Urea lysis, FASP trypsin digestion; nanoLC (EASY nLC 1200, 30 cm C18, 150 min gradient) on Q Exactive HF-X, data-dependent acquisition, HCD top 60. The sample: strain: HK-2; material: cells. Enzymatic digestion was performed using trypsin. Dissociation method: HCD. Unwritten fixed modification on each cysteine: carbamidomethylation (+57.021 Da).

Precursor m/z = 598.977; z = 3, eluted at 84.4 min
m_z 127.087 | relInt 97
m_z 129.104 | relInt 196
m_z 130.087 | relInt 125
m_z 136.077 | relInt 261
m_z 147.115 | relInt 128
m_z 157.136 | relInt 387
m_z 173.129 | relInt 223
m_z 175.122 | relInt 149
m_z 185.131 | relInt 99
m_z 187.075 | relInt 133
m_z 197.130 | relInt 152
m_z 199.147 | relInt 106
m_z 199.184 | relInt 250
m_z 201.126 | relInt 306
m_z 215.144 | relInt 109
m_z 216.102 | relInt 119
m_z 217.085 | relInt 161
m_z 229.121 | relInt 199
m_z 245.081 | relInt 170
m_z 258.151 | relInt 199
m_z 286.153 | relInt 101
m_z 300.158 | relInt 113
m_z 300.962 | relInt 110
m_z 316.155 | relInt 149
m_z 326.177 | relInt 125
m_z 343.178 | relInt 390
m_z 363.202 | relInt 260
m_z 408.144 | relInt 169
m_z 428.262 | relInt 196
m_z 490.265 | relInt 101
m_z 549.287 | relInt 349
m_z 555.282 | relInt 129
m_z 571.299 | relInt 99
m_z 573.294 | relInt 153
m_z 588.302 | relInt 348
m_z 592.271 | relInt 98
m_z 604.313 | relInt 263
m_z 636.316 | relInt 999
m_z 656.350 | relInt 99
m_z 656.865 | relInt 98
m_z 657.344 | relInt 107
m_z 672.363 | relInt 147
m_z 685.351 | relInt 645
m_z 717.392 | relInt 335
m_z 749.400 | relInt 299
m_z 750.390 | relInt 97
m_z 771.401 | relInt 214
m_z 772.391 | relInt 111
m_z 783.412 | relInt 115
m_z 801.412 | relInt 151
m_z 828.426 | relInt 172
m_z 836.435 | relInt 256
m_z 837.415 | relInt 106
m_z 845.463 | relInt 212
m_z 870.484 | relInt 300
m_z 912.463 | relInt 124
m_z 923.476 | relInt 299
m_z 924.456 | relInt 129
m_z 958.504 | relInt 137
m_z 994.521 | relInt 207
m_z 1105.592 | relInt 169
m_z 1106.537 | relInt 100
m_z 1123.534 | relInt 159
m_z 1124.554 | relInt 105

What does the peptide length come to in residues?
Peptide length = 17 residues.

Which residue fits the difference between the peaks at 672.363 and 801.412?
Peak-to-peak difference 129.049; matches glutamate (E), residue mass 129.043.

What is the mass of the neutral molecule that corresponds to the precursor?
Applying (m/z − 1.00728) × 3 yields 1793.909 Da.

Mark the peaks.
175.122 -> y1, 363.202 -> y3, 549.287 -> y4, 636.316 -> y5, 749.400 -> y6, 836.435 -> y7, 923.476 -> y8, 994.521 -> y9, 1123.534 -> y10, 258.151 -> b3, 573.294 -> b6, 672.363 -> b7, 801.412 -> b8, 1106.537 -> y10-NH3, 555.282 -> b6-H2O, 300.158 -> VEA internal, 316.155 -> SEV internal

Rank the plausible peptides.
1. SGLSEVVEASSLSWSTR	confident, 99%

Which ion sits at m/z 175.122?
At m/z 175.122: y1, corresponding to the last residue (R), charge 1+.

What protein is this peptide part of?
Vesicle transport protein SFT2B (SFT2D2, O95562), residues 17 to 33.

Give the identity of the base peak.
Assignment for m/z 636.316: y5, i.e. the last 5 residues (SWSTR), charge 1+.

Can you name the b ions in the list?
b3, b6, b7 and b8.